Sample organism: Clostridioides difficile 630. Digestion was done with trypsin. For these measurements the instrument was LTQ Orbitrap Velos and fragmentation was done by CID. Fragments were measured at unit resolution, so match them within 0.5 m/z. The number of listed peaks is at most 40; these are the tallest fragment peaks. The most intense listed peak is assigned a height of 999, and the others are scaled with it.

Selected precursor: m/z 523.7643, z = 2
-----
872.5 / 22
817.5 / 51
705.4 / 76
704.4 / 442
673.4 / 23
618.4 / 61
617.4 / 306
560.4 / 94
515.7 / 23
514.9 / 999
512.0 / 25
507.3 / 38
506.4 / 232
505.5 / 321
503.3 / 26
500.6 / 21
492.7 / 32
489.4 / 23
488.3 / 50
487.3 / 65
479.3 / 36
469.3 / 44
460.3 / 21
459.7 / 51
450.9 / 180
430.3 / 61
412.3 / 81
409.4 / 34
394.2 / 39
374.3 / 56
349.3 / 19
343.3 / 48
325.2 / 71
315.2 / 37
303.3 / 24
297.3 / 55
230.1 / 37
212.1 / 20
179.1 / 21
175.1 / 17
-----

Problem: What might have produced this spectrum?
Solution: AGTLSGGEAQR
Conf.: almost certain

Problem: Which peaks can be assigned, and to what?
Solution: 175.1 (y1), 212.1 (b3-18), 230.1 (b3), 303.3 (y2), 315.2 (a4), 325.2 (b4-18), 343.3 (b4), 374.3 (y3), 409.4 (y8^2), 412.3 (b5-18), 430.3 (b5), 450.9 (y9-18^2), 469.3 (b6-18), 487.3 (b6), 503.3 (y4), 514.9 (prec-18^2), 560.4 (y5), 617.4 (y6), 618.4 (y6 iso1), 673.4 (b8), 704.4 (y7), 705.4 (y7 iso1), 817.5 (y8), 872.5 (b10)

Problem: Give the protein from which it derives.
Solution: UvrABC system protein A (uvrA, Q180Q9), residues 486 to 496.

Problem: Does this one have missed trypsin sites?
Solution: No missed cleavages.

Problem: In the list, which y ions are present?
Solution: y1, y2, y3, y4, y5, y6, y7 and y8.

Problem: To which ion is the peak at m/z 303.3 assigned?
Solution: m/z 303.3 is labelled y2, which refers to the last 2 residues (QR), charge 1+.